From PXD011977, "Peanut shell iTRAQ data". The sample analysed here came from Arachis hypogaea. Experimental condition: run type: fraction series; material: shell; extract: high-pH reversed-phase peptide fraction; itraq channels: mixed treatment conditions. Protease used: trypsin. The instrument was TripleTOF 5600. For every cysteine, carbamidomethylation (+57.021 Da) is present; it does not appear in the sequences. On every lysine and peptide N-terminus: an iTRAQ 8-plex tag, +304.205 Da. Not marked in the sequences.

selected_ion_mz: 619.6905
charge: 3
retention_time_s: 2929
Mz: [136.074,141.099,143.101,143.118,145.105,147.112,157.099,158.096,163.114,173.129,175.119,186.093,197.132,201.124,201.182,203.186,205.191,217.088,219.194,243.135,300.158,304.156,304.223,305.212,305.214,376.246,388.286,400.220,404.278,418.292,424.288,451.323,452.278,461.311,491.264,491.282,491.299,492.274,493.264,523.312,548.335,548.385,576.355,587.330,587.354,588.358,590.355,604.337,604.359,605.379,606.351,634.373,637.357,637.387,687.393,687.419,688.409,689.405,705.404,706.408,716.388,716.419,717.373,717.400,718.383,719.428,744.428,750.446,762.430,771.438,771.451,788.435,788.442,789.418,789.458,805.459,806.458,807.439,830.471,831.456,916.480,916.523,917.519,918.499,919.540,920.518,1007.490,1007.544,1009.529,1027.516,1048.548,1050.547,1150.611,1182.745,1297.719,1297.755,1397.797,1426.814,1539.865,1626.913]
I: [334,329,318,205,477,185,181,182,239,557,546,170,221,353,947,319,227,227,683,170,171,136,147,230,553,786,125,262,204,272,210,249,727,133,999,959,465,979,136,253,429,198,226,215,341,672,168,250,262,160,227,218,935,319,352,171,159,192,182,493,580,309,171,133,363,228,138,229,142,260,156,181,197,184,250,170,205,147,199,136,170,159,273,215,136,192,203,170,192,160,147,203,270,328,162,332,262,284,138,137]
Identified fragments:
b1 +F 452.278
b2 +A 523.312
b3 +N 637.357
b4 +I 750.446
b5 +K 1182.745
b6 +D 1297.755
b7 +E 1426.814
b8 +L 1539.865
b9 +S 1626.913
b7-NH3 2+ 705.404
b9-NH3 2+ 805.459
a1 424.288
whole tag 305.212
Best match: FANIKDELSLV (0.90)
Monoisotopic mass: 1856.0869 Da
Mass error: -20.0 ppm
Explained intensity: 14%
Bond coverage: 9 of 10
Residues whose order the peaks leave open: L10-V11